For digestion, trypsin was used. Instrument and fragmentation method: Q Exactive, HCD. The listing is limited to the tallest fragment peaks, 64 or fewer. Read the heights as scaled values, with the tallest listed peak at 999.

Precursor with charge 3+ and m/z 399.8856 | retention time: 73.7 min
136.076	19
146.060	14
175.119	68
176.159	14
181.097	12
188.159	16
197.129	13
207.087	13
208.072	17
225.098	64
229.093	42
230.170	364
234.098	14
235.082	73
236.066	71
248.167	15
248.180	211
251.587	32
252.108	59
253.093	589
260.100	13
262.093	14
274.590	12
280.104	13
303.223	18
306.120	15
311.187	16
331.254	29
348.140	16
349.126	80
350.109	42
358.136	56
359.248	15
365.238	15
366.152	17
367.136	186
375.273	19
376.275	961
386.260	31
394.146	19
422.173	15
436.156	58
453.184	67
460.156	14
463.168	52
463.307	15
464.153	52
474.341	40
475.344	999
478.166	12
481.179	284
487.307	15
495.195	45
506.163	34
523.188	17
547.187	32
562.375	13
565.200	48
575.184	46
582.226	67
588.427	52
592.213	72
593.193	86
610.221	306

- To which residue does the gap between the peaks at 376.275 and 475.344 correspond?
  gap=99.069; residue=valine (V); residue mass=99.068

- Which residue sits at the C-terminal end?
  Lysine (K)

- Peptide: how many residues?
  The peptide has 8 residues.

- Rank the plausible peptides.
  DHNNEIVK(+229.16)
Confidence in the match: 99%

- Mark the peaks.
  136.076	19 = ?
146.060	14 = ?
175.119	68 = ?
176.159	14 = ?
181.097	12 = ?
188.159	16 = ?
197.129	13 = ?
207.087	13 = ?
208.072	17 = ?
225.098	64 = a2
229.093	42 = internal-NN
230.170	364 = tag ion
234.098	14 = ?
235.082	73 = b2-H2O
236.066	71 = ?
248.167	15 = ?
248.180	211 = ?
251.587	32 = ?
252.108	59 = internal-HN
253.093	589 = b2
260.100	13 = ?
262.093	14 = ?
274.590	12 = ?
280.104	13 = ?
303.223	18 = ?
306.120	15 = ?
311.187	16 = ?
331.254	29 = ?
348.140	16 = ?
349.126	80 = b3-H2O
350.109	42 = b3-NH3
358.136	56 = internal-NNE
359.248	15 = y1-NH3
365.238	15 = ?
366.152	17 = internal-HNN
367.136	186 = b3
375.273	19 = ?
376.275	961 = y1
386.260	31 = ?
394.146	19 = ?
422.173	15 = ?
436.156	58 = ?
453.184	67 = a4
460.156	14 = ?
463.168	52 = b4-H2O
463.307	15 = ?
464.153	52 = b4-NH3
474.341	40 = ?
475.344	999 = y2
478.166	12 = ?
481.179	284 = b4
487.307	15 = ?
495.195	45 = internal-HNNE
506.163	34 = ?
523.188	17 = ?
547.187	32 = ?
562.375	13 = ?
565.200	48 = ?
575.184	46 = ?
582.226	67 = a5
588.427	52 = y3
592.213	72 = b5-H2O
593.193	86 = b5-NH3
610.221	306 = b5

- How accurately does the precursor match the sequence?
  Error -0.2 ppm vs. calculated m/z 399.8857.

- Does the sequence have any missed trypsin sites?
  Missed cleavages: none.

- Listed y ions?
  y1, y2 and y3.